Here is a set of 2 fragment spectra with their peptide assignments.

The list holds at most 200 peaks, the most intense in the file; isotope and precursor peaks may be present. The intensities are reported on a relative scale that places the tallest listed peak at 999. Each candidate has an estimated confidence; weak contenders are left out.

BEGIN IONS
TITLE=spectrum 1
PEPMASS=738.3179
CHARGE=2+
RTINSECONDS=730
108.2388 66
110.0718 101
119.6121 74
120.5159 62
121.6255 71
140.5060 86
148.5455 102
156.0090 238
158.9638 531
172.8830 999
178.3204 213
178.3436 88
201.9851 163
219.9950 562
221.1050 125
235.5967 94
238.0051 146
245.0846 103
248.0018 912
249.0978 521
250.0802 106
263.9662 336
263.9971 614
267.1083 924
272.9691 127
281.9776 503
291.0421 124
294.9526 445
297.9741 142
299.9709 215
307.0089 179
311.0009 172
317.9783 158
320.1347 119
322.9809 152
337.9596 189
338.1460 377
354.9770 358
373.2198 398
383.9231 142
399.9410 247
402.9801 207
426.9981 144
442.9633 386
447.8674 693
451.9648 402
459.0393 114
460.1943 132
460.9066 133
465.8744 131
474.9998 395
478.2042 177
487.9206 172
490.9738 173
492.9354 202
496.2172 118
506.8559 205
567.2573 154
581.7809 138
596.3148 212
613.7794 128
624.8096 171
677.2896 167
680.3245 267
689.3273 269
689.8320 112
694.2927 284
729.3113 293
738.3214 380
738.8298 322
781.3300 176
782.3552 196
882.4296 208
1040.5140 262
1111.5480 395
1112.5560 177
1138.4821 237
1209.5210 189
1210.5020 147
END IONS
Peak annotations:
y3	373.2198
y6	694.2927
y7	781.3300
y11	1138.4821
y12	1209.5210
b2	267.1083
b3	338.1460
b5	496.2172
b6	567.2573
b8	782.3552
y6-H3PO4	596.3148
y9-H3PO4	882.4296
y11-H3PO4	1040.5140
y12-H3PO4	1111.5480
y13-H3PO4++	624.8096
b2-H2O	249.0978
b3-H2O	320.1347
b5-H2O	478.2042
b7-H2O	677.2896
b10-NH3++	460.1943
precursor-H3PO4++	689.3273
precursor-H2O++	729.3113
precursor++	738.3214
imm H	110.0718
precursor-H3PO4++ 13C	689.8320
precursor++ 13C	738.8298
y12-H3PO4 13C	1112.5560
Peptide candidates:
1) EHASAAQSPGS[+79.9663]PTR 98%
Chemical formula: C56H91N20O25P; Neutral mass: 1474.621 Da; Residues the ladder does not order: E1-H2, S4-A5, P9-S11, P12-R14

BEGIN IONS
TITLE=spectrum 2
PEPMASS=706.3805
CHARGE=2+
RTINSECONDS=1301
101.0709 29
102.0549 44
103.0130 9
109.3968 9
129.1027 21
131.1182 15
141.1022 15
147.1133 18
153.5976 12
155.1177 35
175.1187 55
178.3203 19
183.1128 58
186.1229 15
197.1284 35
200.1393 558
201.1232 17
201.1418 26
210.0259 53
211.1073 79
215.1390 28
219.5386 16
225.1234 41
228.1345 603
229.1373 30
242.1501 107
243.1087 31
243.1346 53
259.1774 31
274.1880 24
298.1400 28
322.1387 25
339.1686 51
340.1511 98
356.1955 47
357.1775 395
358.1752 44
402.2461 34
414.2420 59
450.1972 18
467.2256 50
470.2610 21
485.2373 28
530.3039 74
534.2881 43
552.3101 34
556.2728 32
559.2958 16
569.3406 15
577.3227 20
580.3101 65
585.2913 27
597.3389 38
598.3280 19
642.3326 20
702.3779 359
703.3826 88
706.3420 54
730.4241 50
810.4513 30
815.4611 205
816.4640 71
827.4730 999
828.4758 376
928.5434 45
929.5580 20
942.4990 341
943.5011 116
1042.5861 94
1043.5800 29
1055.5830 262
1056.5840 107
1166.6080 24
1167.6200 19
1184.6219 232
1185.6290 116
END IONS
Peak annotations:
y1	175.1187
y2	274.1880
y3	402.2461
y4	530.3039
y6	730.4241
y7	827.4730
y7++	414.2420
y8	942.4990
y9	1055.5830
y10	1184.6219
b2	228.1345
b3	357.1775
b4	470.2610
b5	585.2913
y7-NH3	810.4513
y10-H2O	1166.6080
b2-NH3	211.1073
b3-H2O	339.1686
b3-NH3	340.1511
a2	200.1393
internal SI-H2O	183.1128
internal SI	201.1232
internal LE-CO	215.1390
internal LE-H2O	225.1234
internal IQ	242.1501
internal LE	243.1346
internal QQV	356.1955
imm Q	101.0709
imm E	102.0549
a2 13C	201.1418
b2 13C	229.1373
y7 13C	828.4758
y8 13C	943.5011
y9 13C	1056.5840
y10-H2O 13C	1167.6200
y10 13C	1185.6290
Peptide candidates:
1) NLEIDPSIQQVR 99%
Chemical formula: C60H102N18O21; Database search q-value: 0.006; Neutral mass: 1410.746 Da; Residues the ladder does not order: N1-L2, S7-I8

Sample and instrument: The biological source of the sample is Xenopus laevis. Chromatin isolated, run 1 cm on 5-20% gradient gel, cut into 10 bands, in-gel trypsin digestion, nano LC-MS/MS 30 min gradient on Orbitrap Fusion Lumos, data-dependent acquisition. Sample conditions: material: egg extract replicating chromatin; fraction: band 08. The enzyme used for digestion was trypsin. Recorded on Orbitrap Fusion Lumos.